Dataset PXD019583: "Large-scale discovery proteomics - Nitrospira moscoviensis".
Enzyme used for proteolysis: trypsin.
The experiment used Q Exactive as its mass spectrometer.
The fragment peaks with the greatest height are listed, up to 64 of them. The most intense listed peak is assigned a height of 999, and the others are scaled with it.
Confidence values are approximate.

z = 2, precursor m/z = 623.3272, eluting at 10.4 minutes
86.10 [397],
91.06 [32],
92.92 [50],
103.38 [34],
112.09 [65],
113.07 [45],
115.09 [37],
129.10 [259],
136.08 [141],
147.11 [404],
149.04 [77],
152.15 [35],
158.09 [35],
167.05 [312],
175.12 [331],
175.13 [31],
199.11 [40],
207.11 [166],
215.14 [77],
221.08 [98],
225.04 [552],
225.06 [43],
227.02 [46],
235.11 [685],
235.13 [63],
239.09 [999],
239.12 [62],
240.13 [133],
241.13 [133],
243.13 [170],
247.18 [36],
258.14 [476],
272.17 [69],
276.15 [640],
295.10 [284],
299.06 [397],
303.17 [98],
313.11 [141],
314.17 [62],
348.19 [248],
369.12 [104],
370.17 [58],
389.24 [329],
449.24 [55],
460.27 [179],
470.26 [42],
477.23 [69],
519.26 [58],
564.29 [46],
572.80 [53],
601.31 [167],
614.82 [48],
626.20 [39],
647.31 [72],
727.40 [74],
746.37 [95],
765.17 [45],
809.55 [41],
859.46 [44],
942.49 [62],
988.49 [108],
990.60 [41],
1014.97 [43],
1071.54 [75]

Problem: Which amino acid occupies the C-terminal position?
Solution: Arginine, written R.

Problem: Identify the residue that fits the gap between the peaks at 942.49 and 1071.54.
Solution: With a residue mass of 129.04, glutamate (E) matches the gap of 129.05.

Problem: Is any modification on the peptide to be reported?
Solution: No reportable modification.

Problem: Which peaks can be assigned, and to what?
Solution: 86.10 (imm L/I), 112.09 (imm R-17), 158.09 (y(1)-17), 175.12 (y(1)), 241.13 (b(2)-17), 370.17 (b(3)-17), 564.29 (y(9)-17^2+), 572.80 (y(9)^2+), 614.82 (precursor-17^2+), 647.31 (y(5)), 727.40 (b(6)), 746.37 (y(6)), 859.46 (y(7)), 942.49 (b(8)), 988.49 (y(8)), 1071.54 (b(9))

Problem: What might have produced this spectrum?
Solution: TRELVQSQER (99%)

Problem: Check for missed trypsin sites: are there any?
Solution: 1 missed, following R2.

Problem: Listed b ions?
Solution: b6, b8 and b9.

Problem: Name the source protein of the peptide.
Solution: Putative Histidine kinase family (NITMOv2_2701, A0A0K2GER9), residues 271 to 280.

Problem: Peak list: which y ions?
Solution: y1, y5, y6, y7, y8 and y9.